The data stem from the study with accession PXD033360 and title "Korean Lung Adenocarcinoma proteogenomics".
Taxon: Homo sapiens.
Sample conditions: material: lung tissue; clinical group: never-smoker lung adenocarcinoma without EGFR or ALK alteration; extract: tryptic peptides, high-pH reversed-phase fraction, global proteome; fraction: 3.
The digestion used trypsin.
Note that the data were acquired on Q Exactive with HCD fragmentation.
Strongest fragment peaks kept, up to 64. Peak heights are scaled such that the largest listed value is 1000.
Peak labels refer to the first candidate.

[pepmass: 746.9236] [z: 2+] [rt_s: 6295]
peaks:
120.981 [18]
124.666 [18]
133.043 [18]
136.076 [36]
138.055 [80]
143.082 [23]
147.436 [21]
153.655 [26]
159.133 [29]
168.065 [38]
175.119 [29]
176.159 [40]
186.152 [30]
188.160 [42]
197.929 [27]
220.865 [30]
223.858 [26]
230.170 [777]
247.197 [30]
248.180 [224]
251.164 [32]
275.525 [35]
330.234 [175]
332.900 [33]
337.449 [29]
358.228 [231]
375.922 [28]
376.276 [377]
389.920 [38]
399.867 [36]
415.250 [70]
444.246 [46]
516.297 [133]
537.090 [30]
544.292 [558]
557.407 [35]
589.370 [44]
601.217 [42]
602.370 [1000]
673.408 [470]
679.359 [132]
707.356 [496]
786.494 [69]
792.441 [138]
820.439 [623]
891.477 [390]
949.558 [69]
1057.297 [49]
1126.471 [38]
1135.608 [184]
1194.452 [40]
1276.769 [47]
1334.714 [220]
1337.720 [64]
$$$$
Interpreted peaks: 136.076: imm(Y); 230.170: cleaved tag; 330.234: a(1); 358.228: b(1); 376.276: y(1); 415.250: b(2); 516.297: a(3); 544.292: b(3); 602.370: y(3); 673.408: y(4); 679.359: a(4); 707.356: b(4); 786.494: y(5); 792.441: a(5); 820.439: b(5); 891.477: b(6); 949.558: y(6); 1135.608: y(8)
Interpretation: [+229.1629]-QGEYIAPEK[+229.1629] [confident, 99%]
Share of listed intensity explained: 78%
Cleavages seen: 7 of 8
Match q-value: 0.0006
Peptide ends: one end was not made by the enzyme